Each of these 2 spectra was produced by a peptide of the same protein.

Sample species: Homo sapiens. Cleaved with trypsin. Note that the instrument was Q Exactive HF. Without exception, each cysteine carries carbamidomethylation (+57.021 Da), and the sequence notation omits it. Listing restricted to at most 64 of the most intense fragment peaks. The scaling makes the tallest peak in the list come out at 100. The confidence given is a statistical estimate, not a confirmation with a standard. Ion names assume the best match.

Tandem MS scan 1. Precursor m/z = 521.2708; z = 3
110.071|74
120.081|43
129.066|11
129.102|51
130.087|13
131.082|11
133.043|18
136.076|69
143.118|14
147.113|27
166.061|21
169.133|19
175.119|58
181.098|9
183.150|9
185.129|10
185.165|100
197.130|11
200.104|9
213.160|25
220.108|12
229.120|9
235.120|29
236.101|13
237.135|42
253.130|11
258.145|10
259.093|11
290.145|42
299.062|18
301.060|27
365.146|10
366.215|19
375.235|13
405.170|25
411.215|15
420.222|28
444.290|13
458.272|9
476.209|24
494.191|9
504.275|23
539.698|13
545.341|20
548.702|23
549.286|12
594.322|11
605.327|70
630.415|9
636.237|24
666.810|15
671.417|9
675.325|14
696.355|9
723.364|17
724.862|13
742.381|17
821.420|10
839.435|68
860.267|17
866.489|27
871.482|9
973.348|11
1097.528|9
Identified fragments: y1 +R (175.119), y3 +TV (375.235), y4 +E (504.275), y5 +T (605.327), y6 +H (742.381), y7 +P (839.435), y7++ (420.222), y9 +EE (1097.528), y11++ +H(ox)V (675.325), y12++ +V (724.862), b2 +LV (213.160), b3 +H(ox) (366.215), b5 +VE (594.322), b6 +E (723.364), y7-H2O (821.420), y7-H2O++ (411.215), y11-NH3++ (666.810), a2 (185.165), internal VE (229.120), internal PH (235.120), internal VH(ox) (253.130), internal EE (259.093), Imm-H (110.071)
Shortlist:
  LVH(ox)VEEPHTETVR	very likely

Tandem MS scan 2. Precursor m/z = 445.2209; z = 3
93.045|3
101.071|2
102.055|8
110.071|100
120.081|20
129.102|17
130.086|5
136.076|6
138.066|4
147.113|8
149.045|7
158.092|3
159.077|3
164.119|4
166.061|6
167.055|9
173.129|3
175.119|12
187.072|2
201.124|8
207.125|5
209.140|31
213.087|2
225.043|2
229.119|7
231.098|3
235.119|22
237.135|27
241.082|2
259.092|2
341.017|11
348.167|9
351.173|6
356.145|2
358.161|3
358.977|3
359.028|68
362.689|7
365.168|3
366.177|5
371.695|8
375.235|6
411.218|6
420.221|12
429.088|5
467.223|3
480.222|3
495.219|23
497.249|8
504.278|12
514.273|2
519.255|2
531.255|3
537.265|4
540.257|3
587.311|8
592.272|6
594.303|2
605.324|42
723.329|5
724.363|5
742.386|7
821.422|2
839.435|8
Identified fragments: y1 +R (175.119), y3 +TV (375.235), y4 +E (504.278), y5 +T (605.324), y6 +H (742.386), y6++ (371.695), y7 +P (839.435), y7++ (420.221), b2 +HV (237.135), b3 +E (366.177), b4 +E (495.219), b5 +P (592.272), b6++ +H (365.168), y1-NH3 (158.092), y5-H2O (587.311), y6-H2O++ (362.689), y7-H2O (821.422), y7-H2O++ (411.218), y9-H2O++ (540.257), b3-H2O (348.167), a2 (209.140), a4 (467.223), internal TV-CO (173.129), internal TV (201.124), internal PH-CO (207.125), internal TE-H2O (213.087), internal VE (229.119), internal TE (231.098), internal PH (235.119), internal EE-H2O (241.082), internal EE (259.092), internal EEP (356.145), internal VEE (358.161), Imm-E (102.055), Imm-H (110.071)
Shortlist:
  HVEEPHTETVR	near certain

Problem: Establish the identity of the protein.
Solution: Alpha-2-macroglobulin (A2M, P01023).

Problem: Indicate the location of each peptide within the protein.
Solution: LVHVEEPHTETVR (720-732), HVEEPHTETVR (722-732).

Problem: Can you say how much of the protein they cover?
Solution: The protein has 1474 residues and they cover 13 of them (1%).